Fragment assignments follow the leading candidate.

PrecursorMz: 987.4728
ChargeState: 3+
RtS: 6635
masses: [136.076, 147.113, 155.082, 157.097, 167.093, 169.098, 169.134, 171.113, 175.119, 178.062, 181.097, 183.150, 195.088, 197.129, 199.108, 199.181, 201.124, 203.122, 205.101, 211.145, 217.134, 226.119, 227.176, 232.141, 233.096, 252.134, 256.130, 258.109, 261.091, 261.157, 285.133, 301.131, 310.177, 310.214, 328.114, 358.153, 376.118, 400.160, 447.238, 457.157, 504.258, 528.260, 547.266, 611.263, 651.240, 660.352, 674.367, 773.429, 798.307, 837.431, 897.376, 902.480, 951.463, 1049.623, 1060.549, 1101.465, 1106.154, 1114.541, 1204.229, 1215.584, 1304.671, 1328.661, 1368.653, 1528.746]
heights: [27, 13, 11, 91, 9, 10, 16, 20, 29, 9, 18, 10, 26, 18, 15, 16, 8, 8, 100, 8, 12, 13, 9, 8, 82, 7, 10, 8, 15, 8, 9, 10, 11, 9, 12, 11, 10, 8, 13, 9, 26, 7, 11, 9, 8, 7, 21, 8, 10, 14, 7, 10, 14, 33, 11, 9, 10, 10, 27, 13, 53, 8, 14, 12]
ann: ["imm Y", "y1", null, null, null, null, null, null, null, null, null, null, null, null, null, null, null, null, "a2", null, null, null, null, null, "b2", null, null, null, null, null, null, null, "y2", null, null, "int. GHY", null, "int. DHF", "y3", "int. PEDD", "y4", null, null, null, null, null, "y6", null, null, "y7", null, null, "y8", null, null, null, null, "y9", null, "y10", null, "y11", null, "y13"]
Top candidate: TMVGFGPEDDHFVAELTYNYGIGHYK
Probability correct: 90%
Alternative assignments: none close
Mods: none | Molecular formula: C136H190N32O41S | Monoisotopic mass: 2959.3487 Da | Precursor error: +16.2 ppm | Bonds covered: 12 of 25 | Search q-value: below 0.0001 | Protein match: VOC domain-containing protein (CALB2, A0ABI8ANG1) | Location: 63-88 | Neutral mass: 2959.397 Da

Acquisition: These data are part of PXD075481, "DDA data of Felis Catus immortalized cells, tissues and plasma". Taxonomy: Felis catus. Conditions of this sample: material: brain tissue; health: healthy. Digestion enzyme: trypsin. How were the spectra acquired? On Q Exactive HF, using HCD.